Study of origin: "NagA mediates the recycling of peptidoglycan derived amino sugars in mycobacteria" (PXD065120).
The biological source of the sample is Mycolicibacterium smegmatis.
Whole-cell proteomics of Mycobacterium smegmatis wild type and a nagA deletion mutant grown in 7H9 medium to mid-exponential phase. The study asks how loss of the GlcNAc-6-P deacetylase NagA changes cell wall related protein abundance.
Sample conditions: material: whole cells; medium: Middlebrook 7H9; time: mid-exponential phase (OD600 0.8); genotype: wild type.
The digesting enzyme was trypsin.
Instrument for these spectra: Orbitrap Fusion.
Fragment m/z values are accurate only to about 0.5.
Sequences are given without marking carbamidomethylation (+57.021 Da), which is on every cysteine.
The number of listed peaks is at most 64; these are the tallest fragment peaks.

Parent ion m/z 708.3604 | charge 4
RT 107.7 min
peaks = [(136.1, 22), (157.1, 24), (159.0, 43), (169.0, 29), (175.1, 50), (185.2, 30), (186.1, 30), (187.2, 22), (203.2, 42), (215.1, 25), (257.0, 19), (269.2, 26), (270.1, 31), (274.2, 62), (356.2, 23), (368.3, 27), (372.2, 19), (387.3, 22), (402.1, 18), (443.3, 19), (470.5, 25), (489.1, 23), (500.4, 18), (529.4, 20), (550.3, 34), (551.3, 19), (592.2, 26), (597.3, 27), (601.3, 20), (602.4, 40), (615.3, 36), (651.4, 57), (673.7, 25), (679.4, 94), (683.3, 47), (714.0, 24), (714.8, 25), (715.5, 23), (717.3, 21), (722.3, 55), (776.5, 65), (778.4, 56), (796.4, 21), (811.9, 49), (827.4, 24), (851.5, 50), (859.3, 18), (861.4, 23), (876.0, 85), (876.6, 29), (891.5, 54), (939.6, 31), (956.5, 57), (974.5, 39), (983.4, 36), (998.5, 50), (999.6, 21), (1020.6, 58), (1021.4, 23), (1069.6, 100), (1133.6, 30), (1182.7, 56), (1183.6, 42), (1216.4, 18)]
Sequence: ANTVPAFALGDYEWILAFEAPELHR
How sure: probable
Explained intensity: 32%; Bond coverage: 9 of 24; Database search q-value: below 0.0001; Source protein: Coproheme decarboxylase (chdC, A0QW25); Residues: 168-192; Precursor neutral mass: 2829.412 Da; Order not shown by the fragments: A1-L9, G10-D11, Y12-I15, P21-H24
Ions assigned: 136.1 = Imm-Y | 159.0 = Imm-W | 169.0 = b2-NH3 | 175.1 = y1 | 269.2 = b3-H2O | 270.1 = b3-NH3 | 368.3 = b4-H2O | 443.3 = b9^2 | 529.4 = b11^2 | 592.2 = y14^3 or y10^2 | 651.4 = y5 | 722.3 = y6 | 851.5 = y7 | 998.5 = y8 | 999.6 = y8+i | 1069.6 = y9 | 1182.7 = y10 | 1183.6 = y10+i